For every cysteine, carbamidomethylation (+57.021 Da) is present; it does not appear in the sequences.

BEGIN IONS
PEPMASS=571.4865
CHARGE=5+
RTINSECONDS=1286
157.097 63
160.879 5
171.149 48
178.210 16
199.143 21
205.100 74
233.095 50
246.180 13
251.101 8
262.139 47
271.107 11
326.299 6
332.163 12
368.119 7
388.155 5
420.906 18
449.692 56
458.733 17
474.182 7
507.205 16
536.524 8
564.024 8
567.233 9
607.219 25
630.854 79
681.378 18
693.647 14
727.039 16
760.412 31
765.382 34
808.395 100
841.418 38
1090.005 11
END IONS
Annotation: internal VV-CO (171.149) | internal VV (199.143) | a_2 (205.100) | b_2 (233.095) | y_2 (246.180) | b_3 (332.163) | y_11³⁺ (420.906) | y_11²⁺ (630.854) | y_12²⁺ (681.378) | y_20³⁺ (727.039) | y_14²⁺ (760.412) | y_21³⁺ (765.382) | y_22³⁺ (808.395) | y_23³⁺ (841.418)
Assignment: TMVVEDDRESTAGTTPERPHAEVVVK
P(correct): 90%
Competing matches: none found
Modified residues: none; Formula: C119H197N35O44S; Error: -0.5 ppm; Intensity explained: 62%; Bond coverage: 9 of 25; From protein: Ribosome hibernation promoting factor (hpf, A0QTK6); Residues: 11-36; Species: Mycolicibacterium smegmatis; Neutral mass: 2852.396 Da; Order taken from the database: T1-M2, D7-A12, G13-T14, P16-V24, V25-K26

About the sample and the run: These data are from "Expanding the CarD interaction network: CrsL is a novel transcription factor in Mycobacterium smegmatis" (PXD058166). Taxonomy: Mycolicibacterium smegmatis. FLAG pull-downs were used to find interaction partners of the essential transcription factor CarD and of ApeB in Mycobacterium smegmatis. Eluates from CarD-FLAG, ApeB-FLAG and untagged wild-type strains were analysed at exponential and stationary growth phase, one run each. Anti-FLAG M2 resin immunoprecipitation from lysates, elution with 3x FLAG peptide, tryptic digestion; nanoLC on Acclaim PepMap100 50 cm column coupled to Orbitrap Fusion Lumos, label-free. Sample conditions: material: cells; genotype: wild type (untagged); time: stationary phase (24 h); medium: Middlebrook 7H9 with 0.2% glycerol and 0.05% Tween 80; extract: anti-FLAG immunoprecipitation eluate. The protein sample was treated with trypsin for digestion. Spectra were recorded on Orbitrap Fusion Lumos using HCD fragmentation.